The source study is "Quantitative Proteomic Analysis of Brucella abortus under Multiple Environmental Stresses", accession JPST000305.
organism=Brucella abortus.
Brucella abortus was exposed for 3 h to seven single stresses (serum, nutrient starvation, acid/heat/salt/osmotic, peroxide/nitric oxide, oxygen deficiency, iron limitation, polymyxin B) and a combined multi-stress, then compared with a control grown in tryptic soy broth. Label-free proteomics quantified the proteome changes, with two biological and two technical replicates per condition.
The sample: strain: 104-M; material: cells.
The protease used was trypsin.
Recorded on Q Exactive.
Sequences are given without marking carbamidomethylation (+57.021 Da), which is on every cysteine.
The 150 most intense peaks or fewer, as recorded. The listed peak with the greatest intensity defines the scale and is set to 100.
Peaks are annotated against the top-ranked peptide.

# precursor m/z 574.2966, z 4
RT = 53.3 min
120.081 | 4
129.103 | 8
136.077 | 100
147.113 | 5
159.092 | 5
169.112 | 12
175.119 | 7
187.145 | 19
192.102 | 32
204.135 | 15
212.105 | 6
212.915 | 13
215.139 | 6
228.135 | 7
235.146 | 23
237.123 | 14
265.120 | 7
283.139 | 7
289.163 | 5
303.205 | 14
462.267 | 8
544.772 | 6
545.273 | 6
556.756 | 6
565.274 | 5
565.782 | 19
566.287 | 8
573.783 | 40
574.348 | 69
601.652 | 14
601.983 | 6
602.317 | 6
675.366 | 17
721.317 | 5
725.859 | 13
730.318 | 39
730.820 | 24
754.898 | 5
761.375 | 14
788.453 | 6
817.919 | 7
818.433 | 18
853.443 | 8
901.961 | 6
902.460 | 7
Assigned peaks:
y_1: 147.113
y_2: 204.135
y_3: 303.205
y_7: 675.366
y_8: 788.453
y_14++: 725.859
y_15++: 761.375
y_16++: 817.919
y_17++: 853.443
y_18++: 901.961
y_18+++: 601.652
b_2: 265.120
y_1-H2O: 129.103
a_2: 237.123
int. TI-CO: 187.145
int. NP: 212.105
int. TI: 215.139
int. IN: 228.135
int. NPA: 283.139
Y immonium: 136.077
y_18+++ M+1: 601.983
y_18+++ M+2: 602.317
y_18++ M+1: 902.460
Possible sequences:
1. YTINPAIAHGMAHEIGSVEVGK - 0.99
Mods: none; Formula: C101H160N28O31S; Matched intensity: 46%; Protein's organism: Brucella abortus